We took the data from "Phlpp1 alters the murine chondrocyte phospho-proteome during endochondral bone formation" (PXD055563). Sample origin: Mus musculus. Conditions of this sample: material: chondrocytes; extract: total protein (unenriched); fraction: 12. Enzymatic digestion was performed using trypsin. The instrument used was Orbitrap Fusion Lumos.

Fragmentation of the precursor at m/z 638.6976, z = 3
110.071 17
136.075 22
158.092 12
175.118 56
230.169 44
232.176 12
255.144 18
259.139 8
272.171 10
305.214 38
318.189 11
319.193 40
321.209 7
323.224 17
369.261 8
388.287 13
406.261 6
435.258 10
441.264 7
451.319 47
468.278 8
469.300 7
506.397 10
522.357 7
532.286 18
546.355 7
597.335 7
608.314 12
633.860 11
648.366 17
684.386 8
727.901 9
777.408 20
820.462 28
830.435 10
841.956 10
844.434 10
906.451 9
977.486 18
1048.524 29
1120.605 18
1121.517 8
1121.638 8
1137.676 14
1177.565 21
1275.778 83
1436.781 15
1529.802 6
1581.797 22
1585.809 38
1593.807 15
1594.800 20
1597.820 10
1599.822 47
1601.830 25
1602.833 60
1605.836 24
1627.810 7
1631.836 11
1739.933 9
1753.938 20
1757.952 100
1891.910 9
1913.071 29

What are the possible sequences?
(+304.21)-K(+304.21)EAAEETSALTR - almost certain, 99%

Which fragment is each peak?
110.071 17 ?
136.075 22 ?
158.092 12 y1-NH3
175.118 56 y1
230.169 44 ?
232.176 12 ?
255.144 18 ?
259.139 8 y2-NH3
272.171 10 ?
305.214 38 intact tag
318.189 11 ?
319.193 40 ?
321.209 7 ?
323.224 17 ?
369.261 8 b1++
388.287 13 ?
406.261 6 ?
435.258 10 ?
441.264 7 ?
451.319 47 ?
468.278 8 ?
469.300 7 b3++
506.397 10 ?
522.357 7 ?
532.286 18 ?
546.355 7 ?
597.335 7 ?
608.314 12 ?
633.860 11 b6++
648.366 17 y6
684.386 8 b7++
727.901 9 b8++
777.408 20 y7
820.462 28 ?
830.435 10 ?
841.956 10 ?
844.434 10 ?
906.451 9 y8
977.486 18 y9
1048.524 29 y10
1120.605 18 ?
1121.517 8 ?
1121.638 8 ?
1137.676 14 b5
1177.565 21 y11
1275.778 83 ?
1436.781 15 b8-H2O
1529.802 6 ?
1581.797 22 ?
1585.809 38 ?
1593.807 15 ?
1594.800 20 ?
1597.820 10 ?
1599.822 47 ?
1601.830 25 ?
1602.833 60 ?
1605.836 24 ?
1627.810 7 ?
1631.836 11 ?
1739.933 9 ?
1753.938 20 ?
1757.952 100 ?
1891.910 9 ?
1913.071 29 ?

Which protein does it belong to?
F-box only protein 4 (Fbxo4, Q8CHQ0), residues 48 to 59.

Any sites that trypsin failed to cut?
It contains 1, located after K1.